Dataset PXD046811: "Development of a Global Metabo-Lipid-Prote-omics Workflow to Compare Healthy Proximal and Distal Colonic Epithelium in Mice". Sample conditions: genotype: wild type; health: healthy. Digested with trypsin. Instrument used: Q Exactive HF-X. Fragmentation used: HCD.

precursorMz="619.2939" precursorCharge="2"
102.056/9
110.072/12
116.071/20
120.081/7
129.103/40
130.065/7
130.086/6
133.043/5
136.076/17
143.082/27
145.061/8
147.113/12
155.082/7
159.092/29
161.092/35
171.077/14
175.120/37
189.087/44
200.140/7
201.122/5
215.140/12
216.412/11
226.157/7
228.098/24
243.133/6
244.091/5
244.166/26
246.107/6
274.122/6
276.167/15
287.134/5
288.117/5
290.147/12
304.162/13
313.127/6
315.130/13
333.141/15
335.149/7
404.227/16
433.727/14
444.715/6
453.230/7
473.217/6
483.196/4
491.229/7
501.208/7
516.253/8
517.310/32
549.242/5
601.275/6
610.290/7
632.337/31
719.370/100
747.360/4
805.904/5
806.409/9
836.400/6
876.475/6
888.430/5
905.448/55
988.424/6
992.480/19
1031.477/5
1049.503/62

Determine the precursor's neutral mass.
Subtract 1.00728 from the m/z and multiply the result by 2: 1236.573 Da.

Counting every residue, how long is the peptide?
11 residues in total.

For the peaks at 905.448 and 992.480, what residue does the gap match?
For a gap of 87.032, the match is serine (S), with residue mass 87.032.

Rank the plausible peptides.
STGSWSDLQTR (99%)

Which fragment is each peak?
175.120  y1
276.167  y2
404.227  y3
517.310  y4
632.337  y5
719.370  y6
905.448  y7
453.230  y7 2+
992.480  y8
1049.503  y9
189.087  b2
246.107  b3
333.141  b4
888.430  y7-NH3
444.715  y7-NH3 2+
516.253  y9-H2O 2+
171.077  b2-H2O
228.098  b3-H2O
315.130  b4-H2O
501.208  b5-H2O
161.092  a2
610.290  p-H2O 2+
145.061  internal-GS
159.092  W immonium

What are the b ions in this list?
b2, b3 and b4.

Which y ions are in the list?
y1, y2, y3, y4, y5, y6, y7, y8 and y9.